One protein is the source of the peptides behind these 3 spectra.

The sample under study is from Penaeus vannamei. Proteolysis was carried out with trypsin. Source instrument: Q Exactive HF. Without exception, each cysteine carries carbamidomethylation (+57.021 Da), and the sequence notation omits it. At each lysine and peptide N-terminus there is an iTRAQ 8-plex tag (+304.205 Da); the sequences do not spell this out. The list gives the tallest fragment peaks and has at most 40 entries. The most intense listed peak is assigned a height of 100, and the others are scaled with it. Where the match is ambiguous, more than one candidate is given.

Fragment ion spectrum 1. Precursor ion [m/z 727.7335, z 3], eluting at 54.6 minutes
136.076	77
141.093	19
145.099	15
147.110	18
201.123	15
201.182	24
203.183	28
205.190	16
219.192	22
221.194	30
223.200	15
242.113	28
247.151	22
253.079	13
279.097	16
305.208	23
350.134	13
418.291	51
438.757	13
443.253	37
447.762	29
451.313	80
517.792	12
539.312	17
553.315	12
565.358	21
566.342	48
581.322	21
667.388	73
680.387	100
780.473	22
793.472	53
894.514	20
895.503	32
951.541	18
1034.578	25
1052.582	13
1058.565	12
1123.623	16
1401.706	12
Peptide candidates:
1. LFDITGTAYDLTDK [99%]
Peak labels: 680.387 b3 | 451.313 y1 | 136.076 immonium Y | 667.388 y3 | 793.472 b4 | 418.291 b1 | 566.342 y2 | 895.503 y5 | 1034.578 b7-H2O | 305.208 tag ion | 780.473 y4 | 565.358 b2 | 894.514 b5 | 951.541 b6 | 1123.623 b8 | 279.097 int YD | 350.134 int AYD | 1052.582 b7 | 1058.565 y6 | 1401.706 b10

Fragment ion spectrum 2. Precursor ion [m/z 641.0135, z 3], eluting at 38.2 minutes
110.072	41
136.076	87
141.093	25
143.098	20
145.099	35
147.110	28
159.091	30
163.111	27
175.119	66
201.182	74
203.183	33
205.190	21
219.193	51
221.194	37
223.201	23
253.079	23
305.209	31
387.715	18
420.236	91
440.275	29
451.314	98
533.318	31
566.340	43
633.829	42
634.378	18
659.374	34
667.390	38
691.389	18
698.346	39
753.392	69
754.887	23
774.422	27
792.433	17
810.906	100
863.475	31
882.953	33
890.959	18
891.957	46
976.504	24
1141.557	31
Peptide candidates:
1. DITGTAYDLTDK [99%]
Peak labels: 451.314 y1 | 420.236 b1 | 136.076 immonium Y | 566.340 y2 | 667.390 y3 | 1141.557 b8 | 533.318 b2 | 863.475 b6 | 305.209 tag ion | 774.422 b5-H2O | 691.389 b4 | 792.433 b5

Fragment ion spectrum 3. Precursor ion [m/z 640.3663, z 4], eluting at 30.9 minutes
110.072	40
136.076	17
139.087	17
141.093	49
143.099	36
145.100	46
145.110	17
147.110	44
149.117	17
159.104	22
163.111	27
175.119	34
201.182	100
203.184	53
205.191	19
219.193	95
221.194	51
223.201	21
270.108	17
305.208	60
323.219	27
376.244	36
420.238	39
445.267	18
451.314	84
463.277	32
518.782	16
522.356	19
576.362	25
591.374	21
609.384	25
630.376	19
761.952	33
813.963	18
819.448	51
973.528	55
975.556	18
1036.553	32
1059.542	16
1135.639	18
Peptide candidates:
1. ASLQDLSAKPGDSASAK [99%]
Peak labels: 451.314 y1 | 305.208 tag ion | 819.448 b5 | 376.244 b1 | 761.952 b9 2+ | 1036.553 y8 | 463.277 b2 | 609.384 y3 | 576.362 b3 | 591.374 y3-H2O | 522.356 y2 | 445.267 b2-H2O | 813.963 y11 2+ | 270.108 int PGD | 518.782 y8 2+

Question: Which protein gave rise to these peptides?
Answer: Putative von Willebrand factor A domain-containing protein 7 (C7M84_010982, A0A3R7NYX3).

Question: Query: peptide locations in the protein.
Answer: LFDITGTAYDLTDK (478-491), DITGTAYDLTDK (480-491), ASLQDLSAKPGDSASAK (661-677).

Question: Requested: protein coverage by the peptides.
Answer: In residues: 31 of 916, or 3%.